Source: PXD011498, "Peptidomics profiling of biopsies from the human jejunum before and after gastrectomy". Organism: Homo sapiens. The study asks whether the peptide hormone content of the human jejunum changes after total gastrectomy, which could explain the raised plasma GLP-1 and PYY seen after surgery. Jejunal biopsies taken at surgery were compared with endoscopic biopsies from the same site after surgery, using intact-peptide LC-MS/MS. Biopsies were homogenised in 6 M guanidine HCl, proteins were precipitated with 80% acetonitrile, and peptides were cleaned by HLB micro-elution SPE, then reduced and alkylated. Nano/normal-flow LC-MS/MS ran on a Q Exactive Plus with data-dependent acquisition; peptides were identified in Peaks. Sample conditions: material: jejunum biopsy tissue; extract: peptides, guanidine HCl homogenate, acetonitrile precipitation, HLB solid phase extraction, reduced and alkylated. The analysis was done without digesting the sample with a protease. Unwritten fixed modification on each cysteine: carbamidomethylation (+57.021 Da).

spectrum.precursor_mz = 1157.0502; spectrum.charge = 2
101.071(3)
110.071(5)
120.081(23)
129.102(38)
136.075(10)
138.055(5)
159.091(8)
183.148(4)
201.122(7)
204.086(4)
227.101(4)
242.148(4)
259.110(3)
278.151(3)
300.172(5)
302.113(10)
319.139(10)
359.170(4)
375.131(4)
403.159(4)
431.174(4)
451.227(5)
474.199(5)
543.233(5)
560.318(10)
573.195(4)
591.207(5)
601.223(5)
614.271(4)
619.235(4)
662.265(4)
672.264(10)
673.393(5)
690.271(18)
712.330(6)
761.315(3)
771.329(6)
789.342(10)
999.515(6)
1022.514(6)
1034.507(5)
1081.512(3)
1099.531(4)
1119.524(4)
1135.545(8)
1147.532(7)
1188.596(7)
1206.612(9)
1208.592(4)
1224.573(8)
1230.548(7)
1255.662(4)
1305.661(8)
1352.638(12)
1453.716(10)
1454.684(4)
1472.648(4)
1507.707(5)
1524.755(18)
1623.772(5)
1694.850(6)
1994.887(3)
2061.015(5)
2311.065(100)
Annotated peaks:
  120.08 immonium F
  690.27 b7
  1524.76 y13
  1352.64 y11
  319.14 y2
  1453.72 y12
  560.32 y4
  672.26 b7-H2O
  302.11 y2-NH3
  789.34 b8
  159.09 immonium W
  201.12 b2
  771.33 b8-H2O
  1694.85 y15
  1022.51 y8
  1507.71 y13-NH3
  601.22 b6-H2O
  673.39 y5
  359.17 internal-GMAV
  619.24 b6
  1208.59 y9
  431.17 b4
  242.15 internal-AVA
  375.13 internal-DGMA
Matches:
  VTDDGMAVATGSWDSFLKIWN | 0.99
Monoisotopic mass: 2312.0783 Da; Precursor error: +3.2 ppm; Matched intensity: 38%; Bonds covered: 12 of 20; Precursor neutral mass: 2312.086 Da; Stretches of unproven order: V1-T2, G5-M6, G11-S12, D14-F16, K18-I19, W20-N21